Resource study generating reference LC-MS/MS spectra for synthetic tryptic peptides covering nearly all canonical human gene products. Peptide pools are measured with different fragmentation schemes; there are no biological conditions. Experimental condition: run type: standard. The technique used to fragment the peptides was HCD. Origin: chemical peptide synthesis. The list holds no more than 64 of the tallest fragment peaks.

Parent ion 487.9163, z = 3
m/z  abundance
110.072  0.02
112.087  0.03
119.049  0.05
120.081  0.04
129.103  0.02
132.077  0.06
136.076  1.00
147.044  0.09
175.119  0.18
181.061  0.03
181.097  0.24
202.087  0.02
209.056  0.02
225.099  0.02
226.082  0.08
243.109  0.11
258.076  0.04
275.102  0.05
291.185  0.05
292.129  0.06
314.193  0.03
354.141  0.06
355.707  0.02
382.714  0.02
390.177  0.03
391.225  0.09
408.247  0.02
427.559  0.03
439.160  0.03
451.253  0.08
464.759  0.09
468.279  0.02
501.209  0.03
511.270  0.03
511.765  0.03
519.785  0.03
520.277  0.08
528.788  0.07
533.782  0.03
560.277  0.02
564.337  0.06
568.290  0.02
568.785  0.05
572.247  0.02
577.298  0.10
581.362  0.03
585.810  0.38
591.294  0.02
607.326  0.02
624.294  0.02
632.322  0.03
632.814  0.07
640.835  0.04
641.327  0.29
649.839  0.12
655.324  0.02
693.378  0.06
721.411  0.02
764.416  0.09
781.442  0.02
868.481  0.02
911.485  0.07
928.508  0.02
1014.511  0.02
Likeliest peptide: YQNQFAEIHRR
Chance of being right: 0.99
Elemental formula: C64H96N22O18; Precursor error: -0.2 ppm; Cleavages seen: 9 of 10; Neutral mass: 1460.727 Da; Order not shown by the fragments: H9-R10
What each peak is:
- 136.076: imm Y
- 585.810: y9++
- 641.327: y10-NH3++
- 175.119: y1
- 649.839: y10++
- 243.109: internal-QN
- 577.298: y9-NH3++
- 464.759: y7++
- 391.225: y6++
- 764.416: y6-NH3
- 451.253: y3-NH3
- 520.277: y8-NH3++
- 528.788: y8++
- 911.485: y7-NH3
- 292.129: b2
- 564.337: y4-NH3
- 693.378: y5-NH3
- 291.185: y4++
- 275.102: b2-NH3
- 120.081: imm F
- 640.835: y10-H2O++
- 581.362: y4
- 112.087: imm R-NH3
- 314.193: y2-NH3
- 390.177: internal-NQF
- 519.785: y8-H2O++
- 468.279: y3
- 781.442: y6
- 355.707: y5++
- 928.508: y7
- 382.714: y6-NH3++
- 110.072: imm H